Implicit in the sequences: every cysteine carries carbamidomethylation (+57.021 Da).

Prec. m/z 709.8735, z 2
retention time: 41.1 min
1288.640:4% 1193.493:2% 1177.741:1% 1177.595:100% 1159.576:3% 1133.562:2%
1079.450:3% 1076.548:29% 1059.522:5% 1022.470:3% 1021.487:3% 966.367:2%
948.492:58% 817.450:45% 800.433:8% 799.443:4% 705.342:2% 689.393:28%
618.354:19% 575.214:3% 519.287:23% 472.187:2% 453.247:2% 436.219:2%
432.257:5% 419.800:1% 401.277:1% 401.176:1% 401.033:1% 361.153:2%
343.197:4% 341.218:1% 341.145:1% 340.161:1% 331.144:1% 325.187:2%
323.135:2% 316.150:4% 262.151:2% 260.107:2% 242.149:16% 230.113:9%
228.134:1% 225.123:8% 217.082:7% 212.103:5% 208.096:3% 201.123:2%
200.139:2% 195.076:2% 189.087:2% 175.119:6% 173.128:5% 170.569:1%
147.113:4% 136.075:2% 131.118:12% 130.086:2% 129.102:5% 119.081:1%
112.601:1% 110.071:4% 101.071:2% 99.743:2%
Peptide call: IQTQMQAVSGLSR (confidence 99%)
PTMs: none | Chemical formula: C58H103N19O20S | Calculated monoisotopic mass: 1417.7347 Da | Intensity explained: 80% | Cleavages seen: 10 of 12 | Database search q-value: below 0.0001 | Source protein: Calcium-transporting ATPase (A0A5K4F7M1) | Position in protein: 1133-1145 | Species: Schistosoma mansoni | Neutral mass: 1417.732 Da | Order not fixed by the main ion series: I1-Q2, G10-L11
Labelled peaks: [(1177.595, "y11"), (948.492, "y9"), (817.450, "y8"), (1076.548, "y10"), (689.393, "y7"), (519.287, "y5"), (618.354, "y6"), (242.149, "b2"), (230.113, "int. QT"), (225.123, "b2-NH3"), (175.119, "y1"), (432.257, "y4"), (212.103, "int. QT-H2O"), (1059.522, "y10-NH3"), (173.128, "int. LS-CO"), (343.197, "b3"), (799.443, "y8-H2O"), (1288.640, "y12-NH3"), (1159.576, "y11-H2O"), (101.071, "imm(Q)"), (262.151, "y2"), (325.187, "b3-H2O"), (201.123, "int. LS"), (361.153, "int. TQM"), (453.247, "b4-H2O"), (260.107, "int. QM"), (331.144, "int. MQA")]

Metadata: Source species: Schistosoma mansoni. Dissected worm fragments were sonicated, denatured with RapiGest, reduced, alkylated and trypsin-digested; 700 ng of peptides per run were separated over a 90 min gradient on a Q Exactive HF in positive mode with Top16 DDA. The sample: material: esophageal fragment of adult worm; time: adult, 45 days after mouse infection. The proteins were cleaved with trypsin. Data acquired on Q Exactive HF.